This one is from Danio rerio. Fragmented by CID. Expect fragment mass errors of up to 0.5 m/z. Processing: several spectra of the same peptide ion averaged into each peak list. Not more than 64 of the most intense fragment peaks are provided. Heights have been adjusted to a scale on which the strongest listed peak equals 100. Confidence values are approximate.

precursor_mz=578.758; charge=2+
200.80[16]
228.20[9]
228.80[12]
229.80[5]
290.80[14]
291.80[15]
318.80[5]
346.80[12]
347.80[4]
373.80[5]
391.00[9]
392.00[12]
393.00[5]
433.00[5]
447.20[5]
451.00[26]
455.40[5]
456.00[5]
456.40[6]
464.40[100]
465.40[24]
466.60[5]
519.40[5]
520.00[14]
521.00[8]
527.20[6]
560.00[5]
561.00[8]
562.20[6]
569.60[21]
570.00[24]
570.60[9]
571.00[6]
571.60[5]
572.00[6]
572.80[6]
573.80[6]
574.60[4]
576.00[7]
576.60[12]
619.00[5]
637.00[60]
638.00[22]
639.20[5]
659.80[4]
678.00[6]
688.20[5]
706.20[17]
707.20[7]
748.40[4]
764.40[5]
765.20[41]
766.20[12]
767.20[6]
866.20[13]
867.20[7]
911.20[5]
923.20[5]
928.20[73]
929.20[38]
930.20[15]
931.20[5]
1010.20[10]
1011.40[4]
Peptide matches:
- DIYQWC[+57.0215]GSK [99%]
Modifications: carbamidomethylation on C6
Calculated mass: 1155.5019 Da
Ion assignments: a2 = 200.80, b2 = 228.80, b3 = 392.00, y4-H2O = 433.00, y4 = 451.00, y7²⁺ = 464.40, b4 = 520.00, parent-H2O²⁺ = 569.60, y5-H2O = 619.00, y5 = 637.00, y5 iso1 = 638.00, b5-H2O = 688.20, b5 = 706.20, b5 iso1 = 707.20, y6 = 765.20, y6 iso1 = 766.20, b6 = 866.20, b6 iso1 = 867.20, y7-NH3 = 911.20, b7 = 923.20, y7 = 928.20, y7 iso1 = 929.20, b8 = 1010.20